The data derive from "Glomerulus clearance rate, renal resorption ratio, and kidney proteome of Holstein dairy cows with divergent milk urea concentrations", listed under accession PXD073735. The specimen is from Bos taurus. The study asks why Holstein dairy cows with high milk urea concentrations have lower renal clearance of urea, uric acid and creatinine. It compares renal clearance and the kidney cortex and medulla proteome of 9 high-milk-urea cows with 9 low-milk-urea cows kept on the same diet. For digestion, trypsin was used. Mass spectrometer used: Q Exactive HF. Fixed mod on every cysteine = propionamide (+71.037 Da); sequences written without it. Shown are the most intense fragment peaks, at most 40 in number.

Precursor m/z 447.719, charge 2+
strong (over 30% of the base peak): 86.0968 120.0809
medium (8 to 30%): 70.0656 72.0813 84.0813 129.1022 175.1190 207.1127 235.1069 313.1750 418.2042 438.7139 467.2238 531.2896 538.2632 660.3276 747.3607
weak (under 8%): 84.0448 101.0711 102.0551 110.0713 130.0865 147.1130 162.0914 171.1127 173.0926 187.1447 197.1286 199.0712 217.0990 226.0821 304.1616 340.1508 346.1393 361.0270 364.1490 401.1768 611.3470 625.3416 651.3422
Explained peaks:
84.0448  imm(E-18)
86.0968  imm(L/I)
101.0711  imm(Q)
102.0551  imm(E)
120.0809  imm(F)
175.1190  y1
207.1127  a2
217.0990  b2-18
235.1069  b2
346.1393  b3-18
364.1490  b3
401.1768  y3-17
418.2042  y3
438.7139  precursor-18^2+
531.2896  y4
660.3276  y5
747.3607  y6
Call: FSEIQDR [secure]
Molecular formula: C38H59N11O14; Theoretical neutral mass: 893.4243 Da; Share of listed intensity explained: 66%; Precursor neutral mass: 893.423 Da; Stretches of unproven order: Q5-D6